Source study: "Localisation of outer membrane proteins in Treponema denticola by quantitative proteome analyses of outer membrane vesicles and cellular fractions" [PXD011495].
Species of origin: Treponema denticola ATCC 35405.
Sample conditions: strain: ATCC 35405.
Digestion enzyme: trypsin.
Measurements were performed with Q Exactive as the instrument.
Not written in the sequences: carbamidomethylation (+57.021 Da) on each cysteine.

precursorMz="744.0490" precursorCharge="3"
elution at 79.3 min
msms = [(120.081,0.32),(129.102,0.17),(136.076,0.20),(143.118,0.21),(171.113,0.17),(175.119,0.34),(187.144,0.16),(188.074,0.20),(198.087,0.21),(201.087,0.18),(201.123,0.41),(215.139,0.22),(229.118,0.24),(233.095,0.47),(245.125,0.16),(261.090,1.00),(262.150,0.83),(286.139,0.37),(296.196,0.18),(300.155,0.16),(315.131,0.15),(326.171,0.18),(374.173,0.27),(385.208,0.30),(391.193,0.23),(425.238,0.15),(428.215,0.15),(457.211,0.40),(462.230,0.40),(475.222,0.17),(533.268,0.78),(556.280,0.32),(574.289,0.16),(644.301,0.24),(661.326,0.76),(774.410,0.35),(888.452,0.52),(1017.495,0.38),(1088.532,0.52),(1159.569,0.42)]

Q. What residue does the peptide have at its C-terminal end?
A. Arginine (R).

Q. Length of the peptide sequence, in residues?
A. 21 residues.

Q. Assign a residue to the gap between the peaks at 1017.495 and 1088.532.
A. A gap of 71.037 fits alanine (A), residue mass 71.037.

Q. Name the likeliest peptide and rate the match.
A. MELTVVGIDIAAENLQAAESR (99%)

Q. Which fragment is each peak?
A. GI-28 internal at 143.118, GI internal at 171.113, y1 at 175.119, LT-28 internal at 187.144, AE internal at 201.087, TV internal at 201.123, LT internal at 215.139, ID internal at 229.118, a2 at 233.095, y2-17 at 245.125, b2 at 261.090, y2 at 262.150, GID internal at 286.139, DIA internal at 300.155, AEN internal at 315.131, b3 at 374.173, VGID internal at 385.208, y3 at 391.193, AENL internal at 428.215, b4-18 at 457.211, y4 at 462.230, b4 at 475.222, y5 at 533.268, b5-18 at 556.280, b5 at 574.289, y6-17 at 644.301, y6 at 661.326, y7 at 774.410, y8 at 888.452, y9 at 1017.495, y10 at 1088.532, y11 at 1159.569

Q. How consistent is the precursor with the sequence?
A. Computed m/z 744.0510, giving -2.7 ppm error.

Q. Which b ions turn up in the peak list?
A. b2, b3, b4 and b5.